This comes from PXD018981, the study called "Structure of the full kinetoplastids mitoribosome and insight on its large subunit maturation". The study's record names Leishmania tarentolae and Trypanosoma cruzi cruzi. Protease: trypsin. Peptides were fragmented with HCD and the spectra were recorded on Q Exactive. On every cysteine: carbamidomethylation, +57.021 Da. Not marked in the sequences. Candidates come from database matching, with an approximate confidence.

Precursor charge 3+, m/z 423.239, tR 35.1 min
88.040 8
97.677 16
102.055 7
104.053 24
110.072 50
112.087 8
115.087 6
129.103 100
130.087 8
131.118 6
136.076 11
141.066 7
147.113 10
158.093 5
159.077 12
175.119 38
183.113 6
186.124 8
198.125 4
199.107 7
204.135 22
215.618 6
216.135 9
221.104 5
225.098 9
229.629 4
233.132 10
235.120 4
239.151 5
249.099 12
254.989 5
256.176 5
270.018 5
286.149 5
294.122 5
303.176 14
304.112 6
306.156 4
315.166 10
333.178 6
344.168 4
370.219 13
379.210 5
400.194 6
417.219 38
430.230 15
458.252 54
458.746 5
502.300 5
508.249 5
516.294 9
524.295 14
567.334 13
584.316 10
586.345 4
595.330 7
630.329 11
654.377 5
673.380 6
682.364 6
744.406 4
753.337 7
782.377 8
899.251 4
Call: VRNPGASKPWR (confidence 0.99)
Mods: none | Chemical formula: C56H90N20O14 | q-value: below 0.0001 | From protein: G domain-containing protein (LtaPh_3009700, A0A640KLT9) | Position in protein: 27-37 | Taxon: Leishmania tarentolae | Order taken from the database: V1-R2, P4-G5, P9-W10
Fragment assignments: immonium R-NH3 at 112.087 | y1-NH3 at 158.093 | y1 at 175.119 | y3^2 at 229.629 | b2-NH3 at 239.151 | b2 at 256.176 | y2-NH3 at 344.168 | b3 at 370.219 | y3 at 458.252 | b5 at 524.295 | a6 at 567.334 | y4 at 586.345 | b6 at 595.330 | y5 at 673.380 | b7 at 682.364 | y6 at 744.406
Probable co-eluting peptide: SPHSVMNVNQR (3+, m/z 423.54): y2 at 303.176 | y3 at 417.219 | b5 at 508.249 | y5 at 630.329 | b7 at 753.337